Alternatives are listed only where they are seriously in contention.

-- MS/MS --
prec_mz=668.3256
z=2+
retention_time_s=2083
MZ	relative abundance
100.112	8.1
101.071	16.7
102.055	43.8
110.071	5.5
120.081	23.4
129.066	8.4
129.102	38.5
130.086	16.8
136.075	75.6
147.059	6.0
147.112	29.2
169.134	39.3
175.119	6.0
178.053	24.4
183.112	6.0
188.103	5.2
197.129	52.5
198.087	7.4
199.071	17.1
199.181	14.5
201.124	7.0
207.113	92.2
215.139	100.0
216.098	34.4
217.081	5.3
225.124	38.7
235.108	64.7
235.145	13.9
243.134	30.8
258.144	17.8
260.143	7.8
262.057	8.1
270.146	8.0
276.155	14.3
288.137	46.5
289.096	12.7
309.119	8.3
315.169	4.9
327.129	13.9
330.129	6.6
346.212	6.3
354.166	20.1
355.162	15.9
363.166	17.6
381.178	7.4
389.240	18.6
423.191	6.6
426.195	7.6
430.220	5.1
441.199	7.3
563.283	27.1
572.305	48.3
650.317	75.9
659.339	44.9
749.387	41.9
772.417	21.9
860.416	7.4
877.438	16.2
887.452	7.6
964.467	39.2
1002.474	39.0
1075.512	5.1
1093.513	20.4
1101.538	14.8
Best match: ELESQVSC[Propionamide]LEK [high, 90%]
Mods: propionamide on C8; Theoretical neutral mass: 1334.6388 Da; Backbone bonds with an ion: 9 of 10; Species: Mus musculus; Order not shown by the fragments: E1-L2
Labelled peaks:
mz,ion
101.071,imm(Q)
102.055,a1
129.102,y1-H2O
130.086,y1-NH3
147.112,y1
215.139,a2
225.124,b2-H2O
243.134,b2
258.144,y2-H2O
276.155,y2
354.166,b3-H2O
389.240,y3
430.220,y7-H2O++
441.199,b4-H2O
563.283,y4
650.317,y5
749.387,y6
860.416,y7-NH3
877.438,y7
964.467,y8
1075.512,y9-H2O
1093.513,y9

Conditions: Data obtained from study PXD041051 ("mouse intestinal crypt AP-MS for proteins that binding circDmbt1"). Sample: Mus musculus. Sample conditions: material: intestinal crypt protein extract; treatment: control RNA probe pull-down; extract: biotin RNA probe pull-down eluate. The protein sample was treated with trypsin for digestion. MS2 spectra: HCD, acquired on Q Exactive.